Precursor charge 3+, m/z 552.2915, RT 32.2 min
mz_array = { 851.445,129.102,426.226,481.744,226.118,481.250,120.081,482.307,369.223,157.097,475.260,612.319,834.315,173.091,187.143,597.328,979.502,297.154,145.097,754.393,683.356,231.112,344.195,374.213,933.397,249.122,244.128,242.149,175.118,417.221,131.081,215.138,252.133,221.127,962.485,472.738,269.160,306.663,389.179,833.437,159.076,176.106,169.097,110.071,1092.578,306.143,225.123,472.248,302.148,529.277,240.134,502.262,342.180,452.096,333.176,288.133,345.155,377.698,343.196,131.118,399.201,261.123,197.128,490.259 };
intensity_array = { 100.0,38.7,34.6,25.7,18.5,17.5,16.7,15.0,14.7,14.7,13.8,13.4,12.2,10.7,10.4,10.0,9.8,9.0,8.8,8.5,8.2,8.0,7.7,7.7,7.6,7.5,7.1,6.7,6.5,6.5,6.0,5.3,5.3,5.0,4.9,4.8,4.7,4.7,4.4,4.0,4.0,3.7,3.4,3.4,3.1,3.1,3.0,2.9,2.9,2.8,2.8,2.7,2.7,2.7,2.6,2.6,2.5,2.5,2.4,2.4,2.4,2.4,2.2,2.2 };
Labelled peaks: 175.118 = y1 | 374.213 = y4 | 475.260 = y5 | 612.319 = y6 | 306.663 = y6^2 | 683.356 = y7 | 342.180 = y7^2 | 754.393 = y8 | 377.698 = y8^2 | 851.445 = y9 | 426.226 = y9^2 | 979.502 = y10 | 490.259 = y10^2 | 1092.578 = y11 | 157.097 = b2 | 244.128 = b3 | 333.176 = y7-18^2 | 833.437 = y9-18 | 417.221 = y9-18^2 | 962.485 = y10-17 | 481.250 = y10-18^2 | 481.744 = y10-17^2 | 226.118 = b3-18 | 297.154 = b4-18 | 129.102 = a2 | 131.081 = internal-SA-28 | 159.076 = internal-SA | 169.097 = internal-PA | 187.143 = internal-TL-28 | 197.128 = internal-TL-18 | 215.138 = internal-TL | 221.127 = internal-FT-28 | 231.112 = internal-FT-18 | 240.134 = internal-PAA | 242.149 = internal-LQ | 249.122 = internal-FT | 288.133 = internal-SAF-18 | 306.143 = internal-SAF | 343.196 = internal-TLQ | 110.071 = H immonium | 120.081 = F immonium
Suggested sequence: GVSAFTLQPAAHTGAAR (prob. 99%)
Modified residues: none
Chemical formula: C72H115N23O22
Error: -3.6 ppm
Share of listed intensity explained: 77%
Species: Homo sapiens
Measured neutral mass: 1653.853 Da

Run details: organism=Homo sapiens. Spectra were acquired by HCD fragmentation.